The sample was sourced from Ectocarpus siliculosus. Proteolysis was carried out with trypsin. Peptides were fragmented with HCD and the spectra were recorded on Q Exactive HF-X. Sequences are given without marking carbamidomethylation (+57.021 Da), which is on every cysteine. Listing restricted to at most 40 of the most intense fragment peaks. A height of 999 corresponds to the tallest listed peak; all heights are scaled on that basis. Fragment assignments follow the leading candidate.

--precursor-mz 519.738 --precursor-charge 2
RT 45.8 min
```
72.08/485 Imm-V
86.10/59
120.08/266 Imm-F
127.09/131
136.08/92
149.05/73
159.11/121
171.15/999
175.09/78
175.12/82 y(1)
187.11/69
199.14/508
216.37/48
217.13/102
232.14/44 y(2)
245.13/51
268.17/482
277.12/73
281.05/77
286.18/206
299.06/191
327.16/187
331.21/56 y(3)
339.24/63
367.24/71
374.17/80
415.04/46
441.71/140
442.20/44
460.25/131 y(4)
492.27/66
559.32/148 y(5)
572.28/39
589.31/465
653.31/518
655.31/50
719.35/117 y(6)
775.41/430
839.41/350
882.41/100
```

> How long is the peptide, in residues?
The peptide has 9 residues.

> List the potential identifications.
GDFCVEVGR 99%

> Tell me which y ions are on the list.
y1, y2, y3, y4, y5 and y6.

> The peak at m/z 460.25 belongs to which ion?
m/z 460.25 is due to y(4), that is, the last 4 residues (EVGR), charge 1+.

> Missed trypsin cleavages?
Zero missed sites.

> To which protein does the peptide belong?
nucleoside-diphosphate kinase (Esi_0039_0135, D7G016), residues 97 to 105.